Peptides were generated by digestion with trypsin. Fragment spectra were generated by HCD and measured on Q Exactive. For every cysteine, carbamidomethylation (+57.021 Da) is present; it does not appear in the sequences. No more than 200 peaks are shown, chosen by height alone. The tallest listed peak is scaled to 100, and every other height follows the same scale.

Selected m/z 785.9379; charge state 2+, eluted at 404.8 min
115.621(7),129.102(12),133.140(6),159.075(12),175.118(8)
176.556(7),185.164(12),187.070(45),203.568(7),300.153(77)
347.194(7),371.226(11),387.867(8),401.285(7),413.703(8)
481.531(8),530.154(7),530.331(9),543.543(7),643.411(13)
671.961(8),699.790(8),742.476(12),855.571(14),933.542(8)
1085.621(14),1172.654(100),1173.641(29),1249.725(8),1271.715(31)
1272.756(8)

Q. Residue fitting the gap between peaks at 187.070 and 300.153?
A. That is a gap of 113.083, so it matches leucine or isoleucine (L/I) (residue mass 113.084).

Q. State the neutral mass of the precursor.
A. Evaluating 2 × (m/z − 1.00728) gives 1569.861 Da.

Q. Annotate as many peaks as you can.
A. y1 +R at 175.118, y3 +LL at 401.285, y4 +E at 530.331, y5 +L at 643.411, y6 +V at 742.476, y7 +I at 855.571, y9 +DD at 1085.621, y10 +S at 1172.654, y11 +V at 1271.715, b2 +GE at 187.070, b3 +L at 300.153, a2 at 159.075

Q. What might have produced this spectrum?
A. {"GELVSDDIVLELLR": "99%"}

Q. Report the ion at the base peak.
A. m/z: 1172.654 | Ion: y10 | Description: the last 10 residues (SDDIVLELLR), charge 1+

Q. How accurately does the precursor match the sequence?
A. -0.1 ppm, based on a calculated m/z of 785.9380.